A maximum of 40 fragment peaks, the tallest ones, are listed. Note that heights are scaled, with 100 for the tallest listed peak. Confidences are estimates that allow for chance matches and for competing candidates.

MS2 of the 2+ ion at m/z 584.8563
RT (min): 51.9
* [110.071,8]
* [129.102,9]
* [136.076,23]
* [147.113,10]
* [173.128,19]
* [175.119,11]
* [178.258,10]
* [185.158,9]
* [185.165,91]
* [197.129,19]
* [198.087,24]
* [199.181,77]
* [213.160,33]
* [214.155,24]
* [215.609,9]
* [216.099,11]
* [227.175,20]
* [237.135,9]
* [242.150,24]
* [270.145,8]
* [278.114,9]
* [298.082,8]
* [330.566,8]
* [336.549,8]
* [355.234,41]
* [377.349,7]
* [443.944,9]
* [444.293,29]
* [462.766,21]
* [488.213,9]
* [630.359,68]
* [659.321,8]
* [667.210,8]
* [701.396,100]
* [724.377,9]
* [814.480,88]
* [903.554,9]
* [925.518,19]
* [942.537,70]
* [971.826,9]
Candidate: LIQIAGELGVR
Probability correct: 99%
Modified residues: none
Chemical formula: C52H93N15O15
Theoretical neutral mass: 1167.6976 Da
Precursor mass error: +0.4 ppm
Cleavages seen: 6 of 10
Measured neutral mass: 1167.698 Da
Order not shown by the fragments: G6-E7, L8-V10
Assignments: 701.396 (y7) | 814.480 (y8) | 199.181 (a2) | 942.537 (y9) | 630.359 (y6) | 355.234 (b3) | 444.293 (y4) | 214.155 (internal IQ-CO) | 242.150 (internal IQ) | 462.766 (y9-H2O 2+) | 227.175 (b2) | 925.518 (y9-NH3) | 175.119 (y1)

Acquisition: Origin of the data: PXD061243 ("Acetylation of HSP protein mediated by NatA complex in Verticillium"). Species sampled: Verticillium dahliae. Mycelia ground in liquid nitrogen, lysed, GFP- or Flag-bead immunoprecipitation, glycine pH 2.8 elution, FASP digestion; 75-min DDA LC-MS/MS on an Orbitrap (Q Exactive HF-X). Recorded for this sample: strain: Vd592; material: mycelium. Digestion of the proteins employed trypsin. The fragments were produced by HCD.